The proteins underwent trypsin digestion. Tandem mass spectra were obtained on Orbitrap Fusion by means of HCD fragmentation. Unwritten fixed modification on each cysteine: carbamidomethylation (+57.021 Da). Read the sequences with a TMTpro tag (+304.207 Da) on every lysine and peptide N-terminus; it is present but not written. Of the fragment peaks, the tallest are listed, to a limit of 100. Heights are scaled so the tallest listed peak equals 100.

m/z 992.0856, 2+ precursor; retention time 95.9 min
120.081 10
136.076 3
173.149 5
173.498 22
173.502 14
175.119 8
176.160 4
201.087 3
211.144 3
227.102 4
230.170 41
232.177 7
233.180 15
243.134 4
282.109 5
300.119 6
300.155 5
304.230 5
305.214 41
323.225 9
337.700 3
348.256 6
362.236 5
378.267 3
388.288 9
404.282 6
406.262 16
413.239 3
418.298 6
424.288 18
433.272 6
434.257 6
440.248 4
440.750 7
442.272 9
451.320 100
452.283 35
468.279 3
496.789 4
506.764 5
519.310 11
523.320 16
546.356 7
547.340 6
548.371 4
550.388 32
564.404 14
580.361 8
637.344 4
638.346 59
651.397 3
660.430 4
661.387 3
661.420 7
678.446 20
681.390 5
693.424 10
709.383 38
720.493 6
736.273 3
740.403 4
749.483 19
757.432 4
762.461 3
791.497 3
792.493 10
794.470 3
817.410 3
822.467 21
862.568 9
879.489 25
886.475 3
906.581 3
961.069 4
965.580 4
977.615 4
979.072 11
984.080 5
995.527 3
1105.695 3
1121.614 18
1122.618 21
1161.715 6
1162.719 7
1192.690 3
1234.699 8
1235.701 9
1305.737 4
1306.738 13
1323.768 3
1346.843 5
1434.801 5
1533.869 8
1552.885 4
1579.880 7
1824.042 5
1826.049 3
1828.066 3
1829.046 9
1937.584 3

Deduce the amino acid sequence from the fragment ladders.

Precursor record: m/z 992.0856 | charge 2+ | neutral mass 1982.157 Da.

y ions read from the C-terminal end; the starting point is water plus a proton (19.018):
y1 451.320: +432.302 = K(+304.21)
y2 550.388: +99.068 = V
y3 678.446: +128.058 = Q
y4 749.483: +71.037 = A
y5 862.568: +113.085 = L/I
y? 1161.715: +299.147 = a gap that may be L/I + W (this step gives no order)
Whole peptide (MH+) minus the last y ion: 821.45 = a stretch of undetermined residues

Here is the b series, read from the N-terminus and starting from a proton (1.007):
b1 452.283: +451.276 = F with the terminal +304.21
b2 523.320: +71.037 = A
b3 638.346: +115.026 = D
b4 709.383: +71.037 = A
b5 822.467: +113.084 = L/I
b6 879.489: +57.022 = G
b8 1121.614: +242.125 = a gap that may be E + L/I (this step gives no order)
b9 1234.699: +113.085 = L/I
b10 1305.737: +71.038 = A
Subtract the last b ion from the whole peptide (MH+, less water): 659.42 = a stretch of undetermined residues

These singly charged ions give only part of the sequence: FADALG{242.125}LAQVK. Any L could be I.

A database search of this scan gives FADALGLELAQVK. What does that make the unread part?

LE accounts for the 242.125 gap (calc. 242.127).
Its calculated mass is 1982.170 Da, and the precursor gives 1982.157.

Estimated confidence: probable, 90%
Marked peaks:
* 120.08 = immonium F
* 243.13 = int. LE
* 300.16 = int. DAL
* 305.21 = whole tag
* 413.24 = int. LGLE
* 424.29 = a1
* 451.32 = y1
* 452.28 = b1
* 523.32 = b2
* 550.39 = y2
* 638.35 = b3
* 661.42 = y3-17
* 678.45 = y3
* 681.39 = a4
* 709.38 = b4
* 749.48 = y4
* 794.47 = a5
* 822.47 = b5
* 862.57 = y5
* 879.49 = b6
* 1121.61 = b8
* 1122.62 = b8 iso1
* 1161.72 = y8
* 1162.72 = y8 iso1
* 1234.70 = b9
* 1235.70 = b9 iso1
* 1305.74 = b10